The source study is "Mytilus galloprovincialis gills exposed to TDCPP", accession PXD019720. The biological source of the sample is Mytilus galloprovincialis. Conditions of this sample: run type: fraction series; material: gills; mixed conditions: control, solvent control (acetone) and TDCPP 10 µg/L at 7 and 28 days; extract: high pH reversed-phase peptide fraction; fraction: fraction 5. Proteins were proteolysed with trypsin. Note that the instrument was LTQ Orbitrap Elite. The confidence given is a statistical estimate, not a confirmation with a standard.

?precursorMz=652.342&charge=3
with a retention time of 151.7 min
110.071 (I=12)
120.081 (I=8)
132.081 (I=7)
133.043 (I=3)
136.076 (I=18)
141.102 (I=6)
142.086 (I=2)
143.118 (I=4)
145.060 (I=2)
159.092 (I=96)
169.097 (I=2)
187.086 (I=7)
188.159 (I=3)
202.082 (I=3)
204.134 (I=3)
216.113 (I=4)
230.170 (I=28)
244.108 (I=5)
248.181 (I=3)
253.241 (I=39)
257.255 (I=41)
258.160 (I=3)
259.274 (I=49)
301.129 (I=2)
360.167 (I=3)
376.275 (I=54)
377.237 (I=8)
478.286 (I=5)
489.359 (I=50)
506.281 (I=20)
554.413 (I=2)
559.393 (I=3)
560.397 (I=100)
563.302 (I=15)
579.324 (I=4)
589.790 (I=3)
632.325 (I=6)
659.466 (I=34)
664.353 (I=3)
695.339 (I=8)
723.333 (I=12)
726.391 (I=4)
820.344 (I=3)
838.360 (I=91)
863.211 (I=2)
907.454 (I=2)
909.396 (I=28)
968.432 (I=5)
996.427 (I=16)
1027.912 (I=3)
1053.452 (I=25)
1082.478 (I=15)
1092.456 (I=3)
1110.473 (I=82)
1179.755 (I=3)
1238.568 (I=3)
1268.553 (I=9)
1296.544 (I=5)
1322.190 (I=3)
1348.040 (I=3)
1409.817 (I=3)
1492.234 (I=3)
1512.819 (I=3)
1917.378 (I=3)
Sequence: [TMT6plex]-FEGC[Carbamidomethyl]DASGGWVAIK[TMT6plex] (very strong)
Formula: C82[13C]8H137N19[15N]2O25S | Calculated monoisotopic mass: 1954.0024 Da | Explained intensity: 74% | Bonds covered: 13 of 13 | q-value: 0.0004 | Protein's organism: Mytilus galloprovincialis | Stretches of unproven order: none
Explained peaks: {"imm. F": 120.081, "imm. C(cam)": 133.043, "int. SG": 145.060, "imm. W": 159.092, "int. SGG": 202.082, "int. GW-CO": 216.113, "intact tag": 230.170, "int. GW": 244.108, "int. GGW": 301.129, "y1": 376.275, "b1": 377.237, "a2": 478.286, "y2": 489.359, "b2": 506.281, "y3": 560.397, "b3": 563.302, "y4": 659.466, "a4": 695.339, "b4": 723.333, "b5-H2O": 820.344, "b5": 838.360, "b6": 909.396, "a7": 968.432, "b7": 996.427, "b8": 1053.452, "a9": 1082.478, "b9-H2O": 1092.456, "b9": 1110.473, "a10": 1268.553, "b10": 1296.544}